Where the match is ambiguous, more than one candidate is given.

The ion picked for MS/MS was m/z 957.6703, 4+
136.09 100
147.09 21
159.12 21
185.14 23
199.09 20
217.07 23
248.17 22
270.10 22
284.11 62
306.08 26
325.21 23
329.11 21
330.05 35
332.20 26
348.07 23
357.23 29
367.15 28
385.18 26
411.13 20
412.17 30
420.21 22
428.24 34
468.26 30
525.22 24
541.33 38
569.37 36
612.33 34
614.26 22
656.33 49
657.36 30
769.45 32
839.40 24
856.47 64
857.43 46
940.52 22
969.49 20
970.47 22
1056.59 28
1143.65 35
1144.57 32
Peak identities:
136.09,imm Y
147.09,y1
185.14,b2
248.17,y2
284.11,b3
411.13,y3
412.17,b4
468.26,y4
541.33,b5
569.37,y5
612.33,b6
656.33,y6
769.45,y7
839.40,b9-H3PO4 or y8-NH3
856.47,y8
940.52,b10-H3PO4
969.49,y9
1056.59,y10
1143.65,y11
Best match: SPVQEASS[Phospho]ATDTDTNSQEDPADTASVSSLSLSTGYTK
Posterior probability: 25%
Other candidates: SPVQEAS[Phospho]SATDTDTNSQEDPADTASVSSLSLSTGYTK (15%); SPVQEASSATDTDTNS[Phospho]QEDPADTASVSSLSLSTGYTK (15%); SPVQEASSATDTDTNSQEDPADTAS[Phospho]VSSLSLSTGYTK (15%)

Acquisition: Species: Mus musculus. The data come from Orbitrap Fusion Lumos. Fragments were measured at unit resolution, so match them within 0.5 m/z.